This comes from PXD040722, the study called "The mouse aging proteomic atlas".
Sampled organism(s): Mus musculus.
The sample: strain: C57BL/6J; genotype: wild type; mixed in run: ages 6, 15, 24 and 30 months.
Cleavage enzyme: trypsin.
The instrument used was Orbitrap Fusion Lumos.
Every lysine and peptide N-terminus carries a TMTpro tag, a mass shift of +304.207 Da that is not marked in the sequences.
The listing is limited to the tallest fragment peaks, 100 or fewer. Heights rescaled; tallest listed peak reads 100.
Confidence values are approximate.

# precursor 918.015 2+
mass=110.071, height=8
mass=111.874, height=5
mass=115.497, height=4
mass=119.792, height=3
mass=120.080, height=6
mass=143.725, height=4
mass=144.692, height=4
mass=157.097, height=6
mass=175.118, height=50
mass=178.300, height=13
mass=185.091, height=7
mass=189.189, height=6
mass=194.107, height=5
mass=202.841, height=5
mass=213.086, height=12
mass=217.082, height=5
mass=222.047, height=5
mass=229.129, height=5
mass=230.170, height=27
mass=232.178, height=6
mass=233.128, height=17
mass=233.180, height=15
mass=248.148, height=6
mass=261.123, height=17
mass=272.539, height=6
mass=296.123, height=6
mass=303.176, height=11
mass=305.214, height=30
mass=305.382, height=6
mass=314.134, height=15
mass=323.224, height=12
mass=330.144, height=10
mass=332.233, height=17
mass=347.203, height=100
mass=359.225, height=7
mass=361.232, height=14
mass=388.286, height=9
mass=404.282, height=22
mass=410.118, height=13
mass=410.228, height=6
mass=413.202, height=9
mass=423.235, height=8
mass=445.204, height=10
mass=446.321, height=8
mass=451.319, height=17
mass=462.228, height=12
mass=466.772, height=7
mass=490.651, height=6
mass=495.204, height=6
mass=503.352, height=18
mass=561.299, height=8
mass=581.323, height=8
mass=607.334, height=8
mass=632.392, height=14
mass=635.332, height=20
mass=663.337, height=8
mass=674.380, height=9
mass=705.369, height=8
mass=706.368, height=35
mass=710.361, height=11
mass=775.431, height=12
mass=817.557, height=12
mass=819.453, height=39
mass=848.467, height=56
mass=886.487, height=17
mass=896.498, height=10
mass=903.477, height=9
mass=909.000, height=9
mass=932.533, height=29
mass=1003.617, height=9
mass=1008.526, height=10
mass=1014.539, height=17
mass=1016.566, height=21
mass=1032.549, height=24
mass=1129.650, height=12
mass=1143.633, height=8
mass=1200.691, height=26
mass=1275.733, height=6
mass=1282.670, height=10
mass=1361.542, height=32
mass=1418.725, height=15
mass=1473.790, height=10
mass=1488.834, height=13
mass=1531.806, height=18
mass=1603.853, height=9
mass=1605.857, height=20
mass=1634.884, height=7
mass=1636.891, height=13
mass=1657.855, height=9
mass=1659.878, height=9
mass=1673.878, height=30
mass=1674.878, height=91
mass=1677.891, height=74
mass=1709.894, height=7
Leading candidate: GGSEALLQTLVDTAR - high, 99%
Elemental formula: C72[13C]7H136N20[15N]2O27
Share of listed intensity explained: 33%
Backbone bonds with an ion: 11 of 14
Observed mass: 1834.015 Da
Annotation: y1+ (175.118), y2-NH3+ (229.129), intact tag (305.214), y3+ (347.203), y4-NH3+ (445.204), y4+ (462.228), y5+ (561.299), a4+ (607.334), b4+ (635.332), y6+ (674.380), b5+ (706.368), y7+ (775.431), b6+ (819.453), y8+ (903.477), precursor-H2O++ (909.000), b7+ (932.533), y9+ (1016.566), y10+ (1129.650), b9-H2O+ (1143.633), y11+ (1200.691), y14+ (1473.790), b12+ (1488.834)